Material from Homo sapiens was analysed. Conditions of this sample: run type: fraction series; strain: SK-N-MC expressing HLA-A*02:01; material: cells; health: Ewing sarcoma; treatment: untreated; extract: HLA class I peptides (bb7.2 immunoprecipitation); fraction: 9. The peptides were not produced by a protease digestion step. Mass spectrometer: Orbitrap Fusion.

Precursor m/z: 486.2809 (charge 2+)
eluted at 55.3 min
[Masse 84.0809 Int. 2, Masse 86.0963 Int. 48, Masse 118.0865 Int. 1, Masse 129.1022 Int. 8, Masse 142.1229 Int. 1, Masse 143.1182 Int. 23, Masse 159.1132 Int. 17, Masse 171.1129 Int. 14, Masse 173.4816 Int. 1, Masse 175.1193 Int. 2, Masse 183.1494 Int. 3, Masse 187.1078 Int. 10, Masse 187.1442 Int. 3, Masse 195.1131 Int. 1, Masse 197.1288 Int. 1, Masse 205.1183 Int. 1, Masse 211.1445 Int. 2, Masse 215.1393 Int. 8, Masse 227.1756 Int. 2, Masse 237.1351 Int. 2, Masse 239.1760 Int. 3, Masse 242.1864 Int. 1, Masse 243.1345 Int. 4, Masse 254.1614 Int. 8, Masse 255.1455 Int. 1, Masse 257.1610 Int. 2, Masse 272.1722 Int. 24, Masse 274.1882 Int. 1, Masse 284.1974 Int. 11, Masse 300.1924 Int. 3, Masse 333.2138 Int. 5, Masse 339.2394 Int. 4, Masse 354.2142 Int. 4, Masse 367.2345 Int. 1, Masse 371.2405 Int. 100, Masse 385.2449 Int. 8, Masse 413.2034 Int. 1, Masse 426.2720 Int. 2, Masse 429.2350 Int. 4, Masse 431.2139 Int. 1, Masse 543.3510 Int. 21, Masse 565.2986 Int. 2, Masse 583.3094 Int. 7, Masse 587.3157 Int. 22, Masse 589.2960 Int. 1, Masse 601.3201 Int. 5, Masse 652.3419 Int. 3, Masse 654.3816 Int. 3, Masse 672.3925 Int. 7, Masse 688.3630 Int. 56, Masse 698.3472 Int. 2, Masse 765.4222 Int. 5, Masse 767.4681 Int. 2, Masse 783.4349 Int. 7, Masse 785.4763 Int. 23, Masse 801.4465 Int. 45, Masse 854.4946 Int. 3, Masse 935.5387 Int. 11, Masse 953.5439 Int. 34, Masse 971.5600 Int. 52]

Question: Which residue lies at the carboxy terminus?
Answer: Valine, V.

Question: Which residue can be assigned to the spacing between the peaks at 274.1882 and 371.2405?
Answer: The separation is 97.0523, consistent with proline (P) at residue mass 97.0528.

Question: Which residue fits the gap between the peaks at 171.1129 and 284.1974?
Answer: The observed gap, 113.0845, agrees with the residue mass of leucine or isoleucine (L/I), 113.0841.

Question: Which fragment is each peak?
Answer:
mz,ion
118.0865,y1 +V
274.1882,y2 +R
371.2405,y3 +P
587.3157,y5 +TD
688.3630,y6 +T
801.4465,y7 +L
171.1129,b2 +GL
284.1974,b3 +L
385.2449,b4 +T
601.3201,b6 +TD
257.1610,y2-17
354.2142,y3-17
783.4349,y7-18
367.2345,b4-18
583.3094,b6-18
143.1182,a2
971.5600,precursor
187.1442,LT-28 internal
197.1288,LT-18 internal
215.1393,LT internal
227.1756,LL internal
254.1614,PR internal
431.2139,LTTD internal
86.0963,immonium L/I

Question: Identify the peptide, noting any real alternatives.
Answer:
1. GLLTTDPRV	0.99
Further peaks fit a co-eluting peptide: SVLEPIKSV/2 at m/z 486.29, with b2 187.1078, y2 205.1183, b3 300.1924, y3 333.2138, b4 429.2350, y5 543.3510, y6 672.3925, b7 767.4681, y7 785.4763, b8 854.4946